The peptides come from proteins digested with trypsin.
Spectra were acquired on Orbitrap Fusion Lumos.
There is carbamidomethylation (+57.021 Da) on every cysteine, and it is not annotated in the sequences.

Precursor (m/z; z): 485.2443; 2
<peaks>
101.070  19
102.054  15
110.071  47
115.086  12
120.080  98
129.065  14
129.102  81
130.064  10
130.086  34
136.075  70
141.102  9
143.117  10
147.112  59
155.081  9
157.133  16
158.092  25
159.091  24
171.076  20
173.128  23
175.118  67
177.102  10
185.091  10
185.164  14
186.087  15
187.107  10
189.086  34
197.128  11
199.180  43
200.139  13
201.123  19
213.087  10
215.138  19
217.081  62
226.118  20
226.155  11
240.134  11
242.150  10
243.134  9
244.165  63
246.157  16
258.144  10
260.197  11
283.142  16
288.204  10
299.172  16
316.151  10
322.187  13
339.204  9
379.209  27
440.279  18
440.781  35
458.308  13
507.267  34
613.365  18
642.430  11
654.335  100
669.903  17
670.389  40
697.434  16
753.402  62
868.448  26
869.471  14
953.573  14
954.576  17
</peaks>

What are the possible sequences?
1) TDVFQGFR 0.99

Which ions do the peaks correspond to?
mz,ion
101.070,imm. Q
120.080,imm. F
158.092,y1-NH3
175.118,y1
189.086,a2
217.081,b2
316.151,b3
322.187,y2
379.209,y3
507.267,y4
654.335,y5
753.402,y6

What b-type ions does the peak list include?
b2 and b3.